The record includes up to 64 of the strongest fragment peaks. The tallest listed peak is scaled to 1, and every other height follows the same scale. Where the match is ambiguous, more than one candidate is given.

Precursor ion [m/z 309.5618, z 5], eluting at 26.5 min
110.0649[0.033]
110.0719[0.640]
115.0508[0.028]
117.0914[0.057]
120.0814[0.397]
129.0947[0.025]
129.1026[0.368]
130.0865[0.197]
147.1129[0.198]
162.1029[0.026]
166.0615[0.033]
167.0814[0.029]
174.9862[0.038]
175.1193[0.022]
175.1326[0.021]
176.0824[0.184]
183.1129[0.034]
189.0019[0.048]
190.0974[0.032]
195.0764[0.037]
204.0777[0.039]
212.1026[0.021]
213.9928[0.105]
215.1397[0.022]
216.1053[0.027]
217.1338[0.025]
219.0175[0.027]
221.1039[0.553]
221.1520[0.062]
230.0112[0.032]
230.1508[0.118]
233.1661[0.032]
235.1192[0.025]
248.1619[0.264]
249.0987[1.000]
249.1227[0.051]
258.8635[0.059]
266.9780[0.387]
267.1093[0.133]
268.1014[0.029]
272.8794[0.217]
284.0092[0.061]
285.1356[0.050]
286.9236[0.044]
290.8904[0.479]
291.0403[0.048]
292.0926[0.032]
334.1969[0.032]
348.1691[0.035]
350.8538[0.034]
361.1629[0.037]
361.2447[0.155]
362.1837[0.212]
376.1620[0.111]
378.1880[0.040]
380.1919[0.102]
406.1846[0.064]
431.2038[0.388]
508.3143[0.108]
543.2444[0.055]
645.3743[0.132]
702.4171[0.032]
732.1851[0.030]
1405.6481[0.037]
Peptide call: EHLNPNGHHFLTK
Posterior probability: 99%
Chemical formula: C69H102N22O19 | Theoretical neutral mass: 1542.7692 Da | Intensity explained: 53% | From protein: Structure-specific endonuclease subunit MUS81 (MUS81, Q96NY9) | Position in protein: 148-160 | Precursor neutral mass: 1542.773 Da
Labelled peaks: 110.0719 immonium H, 120.0814 immonium F, 129.1026 y1-18, 130.0865 y1-17, 147.1129 y1, 212.1026 int(NP), 215.1397 int(LT), 230.1508 y2-18, 248.1619 y2, 249.0987 b2-18, 267.1093 b2, 285.1356 int(HF), 350.8538 y9^3, 361.2447 y3, 362.1837 b3-18, 380.1919 b3, 406.1846 int(PNGH), 508.3143 y4, 543.2444 int(PNGHH), 645.3743 y5

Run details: The sample was sourced from Homo sapiens. Digestion protease: trypsin. Note that fragmentation was by HCD.